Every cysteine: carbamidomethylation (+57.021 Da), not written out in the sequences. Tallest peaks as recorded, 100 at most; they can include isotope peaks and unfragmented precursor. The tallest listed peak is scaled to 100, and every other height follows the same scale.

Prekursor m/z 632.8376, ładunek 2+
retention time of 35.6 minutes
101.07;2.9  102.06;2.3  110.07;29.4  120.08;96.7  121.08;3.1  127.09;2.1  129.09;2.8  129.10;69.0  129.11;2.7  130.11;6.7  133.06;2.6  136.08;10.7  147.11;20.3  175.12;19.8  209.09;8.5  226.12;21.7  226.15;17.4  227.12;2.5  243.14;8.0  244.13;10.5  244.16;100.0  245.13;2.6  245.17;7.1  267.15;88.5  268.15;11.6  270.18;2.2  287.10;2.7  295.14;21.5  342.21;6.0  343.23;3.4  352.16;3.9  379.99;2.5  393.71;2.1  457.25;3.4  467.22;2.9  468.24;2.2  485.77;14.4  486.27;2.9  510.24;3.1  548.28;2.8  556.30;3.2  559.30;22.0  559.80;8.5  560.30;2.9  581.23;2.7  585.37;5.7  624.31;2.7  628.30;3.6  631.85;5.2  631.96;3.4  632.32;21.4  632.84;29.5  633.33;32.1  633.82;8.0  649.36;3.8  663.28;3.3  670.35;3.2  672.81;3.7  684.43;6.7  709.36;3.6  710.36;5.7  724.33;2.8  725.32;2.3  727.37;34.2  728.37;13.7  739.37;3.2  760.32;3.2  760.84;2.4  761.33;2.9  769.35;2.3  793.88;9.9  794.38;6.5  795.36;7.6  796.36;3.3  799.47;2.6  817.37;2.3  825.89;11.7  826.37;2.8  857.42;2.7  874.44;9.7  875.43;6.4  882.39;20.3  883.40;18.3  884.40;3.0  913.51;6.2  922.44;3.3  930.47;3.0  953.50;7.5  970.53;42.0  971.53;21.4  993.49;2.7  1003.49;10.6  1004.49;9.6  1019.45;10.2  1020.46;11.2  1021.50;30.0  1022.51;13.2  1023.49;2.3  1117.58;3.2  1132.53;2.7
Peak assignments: 120.08 = imm F | 121.08 = imm F iso1 | 129.10 = y1-H2O | 130.11 = y1-H2O iso1 | 147.11 = y1 | 226.15 = y2-H2O | 243.14 = internal NK | 244.16 = y2 | 245.17 = y2 iso1 | 267.15 = a2 | 268.15 = a2 iso1 | 287.10 = internal GND | 295.14 = b2 | 342.21 = internal VNK | 343.23 = y3 | 352.16 = b3 | 457.25 = y8^2+ | 485.77 = y9^2+ | 486.27 = y9^2+ iso1 | 559.30 = y10^2+ | 559.80 = y10^2+ iso1 | 560.30 = y10^2+ iso2 | 581.23 = b5 | 585.37 = y5 | 632.84 = p^2+ | 633.33 = p^2+ iso1 | 663.28 = b6-NH3 | 684.43 = y6 | 799.47 = y7 | 913.51 = y8 | 922.44 = b8 | 953.50 = y9-NH3 | 970.53 = y9 | 971.53 = y9 iso1 | 1003.49 = b9-H2O | 1004.49 = b9-H2O iso1 | 1021.50 = b9 | 1117.58 = y10
Putative peptide: FFGNDVNKVPK, probability 99%
Formula: C59H89N15O16 | Explained intensity: 64% | Backbone bonds with an ion: 9 of 10 | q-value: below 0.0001 | Protein match: Glucosamine-6-phosphate isomerase (100115436, A0A7M7GHZ8) | Residues: 173-183 | Taxon: Nasonia vitripennis | Observed mass: 1263.661 Da
Probably mixed in: DKLEM[+15.9949]QLHSAQEYER (3+, m/z 631.63): 175.12 = y1 | 244.13 = b2 | 467.22 = y3 | 724.33 = y5 | 795.36 = y6 | 882.39 = y7 | 1019.45 = y8 | 1132.53 = y9

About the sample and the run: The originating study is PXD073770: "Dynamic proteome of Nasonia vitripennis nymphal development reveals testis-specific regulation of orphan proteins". The sample derives from Nasonia vitripennis. Protein digestion was performed with trypsin. Spectrometer: Q Exactive HF.